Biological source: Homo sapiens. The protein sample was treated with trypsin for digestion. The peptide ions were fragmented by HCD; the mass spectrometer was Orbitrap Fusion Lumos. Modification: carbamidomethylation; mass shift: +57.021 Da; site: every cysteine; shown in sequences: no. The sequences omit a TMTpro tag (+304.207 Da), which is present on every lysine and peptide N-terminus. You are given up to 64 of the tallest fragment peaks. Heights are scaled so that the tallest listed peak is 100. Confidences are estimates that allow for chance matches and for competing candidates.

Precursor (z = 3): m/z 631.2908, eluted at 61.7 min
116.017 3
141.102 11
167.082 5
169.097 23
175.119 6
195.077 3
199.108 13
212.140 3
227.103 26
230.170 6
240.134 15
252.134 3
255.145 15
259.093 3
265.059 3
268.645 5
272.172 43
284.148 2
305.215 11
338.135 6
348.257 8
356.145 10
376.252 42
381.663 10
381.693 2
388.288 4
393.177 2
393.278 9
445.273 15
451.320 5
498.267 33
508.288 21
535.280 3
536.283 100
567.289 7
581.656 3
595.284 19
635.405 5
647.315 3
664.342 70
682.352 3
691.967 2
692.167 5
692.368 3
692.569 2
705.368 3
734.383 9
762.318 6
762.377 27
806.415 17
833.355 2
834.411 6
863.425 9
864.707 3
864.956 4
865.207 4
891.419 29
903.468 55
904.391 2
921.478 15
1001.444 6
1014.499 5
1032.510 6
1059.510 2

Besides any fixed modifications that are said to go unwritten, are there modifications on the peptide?
Modified: yes (phosphorylation on S10).

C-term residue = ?
R, that is, arginine.

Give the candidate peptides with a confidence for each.
ACPEEPAAPS(ph)PEPR
Conf.: high, 99%
Next best: -

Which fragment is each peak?
175.119: y1; 272.172: y2; 498.267: y4; 762.318: y6; 381.663: y6²⁺; 833.355: y7; 904.391: y8; 1001.444: y9; 376.252: b1; 536.283: b2; 762.377: b4; 891.419: b5; 1059.510: b7; 255.145: y2-NH3; 567.289: y5-H3PO4; 284.148: y5-H3PO4²⁺; 664.342: y6-H3PO4; 806.415: y8-H3PO4; 903.468: y9-H3PO4; 1032.510: y10-H3PO4; 348.257: a1; 508.288: a2; 734.383: a4; 863.425: a5; 141.102: int PA-CO; 169.097: int PA; 199.108: int PE-CO; 227.103: int PE; 240.134: int PAA; 259.093: int EE; 265.059: int PS(ph); 338.135: int PEE-H2O; 356.145: int PEE; 305.215: cleaved tag

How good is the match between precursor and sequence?
m/z calculated: 631.2909. Resulting error: -0.1 ppm.

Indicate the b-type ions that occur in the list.
b1, b2, b4, b5 and b7.

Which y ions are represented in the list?
y1, y2, y4, y6, y7, y8 and y9.